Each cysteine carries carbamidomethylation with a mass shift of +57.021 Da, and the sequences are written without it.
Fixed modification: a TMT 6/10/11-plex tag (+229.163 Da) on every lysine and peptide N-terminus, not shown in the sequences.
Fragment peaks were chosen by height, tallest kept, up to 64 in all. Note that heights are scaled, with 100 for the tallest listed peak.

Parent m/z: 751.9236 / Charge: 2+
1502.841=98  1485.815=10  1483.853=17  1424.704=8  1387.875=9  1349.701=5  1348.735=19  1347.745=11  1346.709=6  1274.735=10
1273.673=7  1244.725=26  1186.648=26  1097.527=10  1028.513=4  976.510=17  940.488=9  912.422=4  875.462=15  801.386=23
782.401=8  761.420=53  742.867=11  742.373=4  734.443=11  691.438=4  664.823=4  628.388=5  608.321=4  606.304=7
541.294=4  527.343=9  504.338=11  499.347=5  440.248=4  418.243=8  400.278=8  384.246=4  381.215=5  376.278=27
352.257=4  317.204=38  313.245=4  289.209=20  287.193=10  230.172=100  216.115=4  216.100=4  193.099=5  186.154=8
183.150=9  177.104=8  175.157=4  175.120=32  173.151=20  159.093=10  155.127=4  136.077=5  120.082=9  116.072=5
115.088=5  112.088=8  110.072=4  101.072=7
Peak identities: cleaved tag = 230.17, precursor = 1502.84, y4 = 761.42, b1 = 317.20, y1 = 376.28, y8 = 1186.65, a1 = 289.21, y6 = 976.51, y5 = 875.46, y2 = 504.34, b3 = 527.34, Imm-Q = 101.07, y4^2+ = 381.22, a3 = 499.35, b4 = 628.39
Peptide: SPITNPCQK, high, 99%
Modifications: only the fixed ones
Molecular formula: C59[13C]8H113N15[15N]2O19S
Calculated mass: 1501.8328 Da
Error: -0.1 ppm
Bond coverage: 6 of 8
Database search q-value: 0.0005
Taxon: Cupriavidus necator
Observed mass: 1501.833 Da
Residues the ladder does not order: P2-I3, P6-C7

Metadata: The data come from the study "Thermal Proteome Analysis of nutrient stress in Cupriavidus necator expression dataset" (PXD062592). Sampled organism(s): Cupriavidus necator H16. Sample details: strain: H16; material: cells. The proteins were cleaved with trypsin. Instrument | Q Exactive. Charge deconvolution was applied to those fragments whose charge was readable.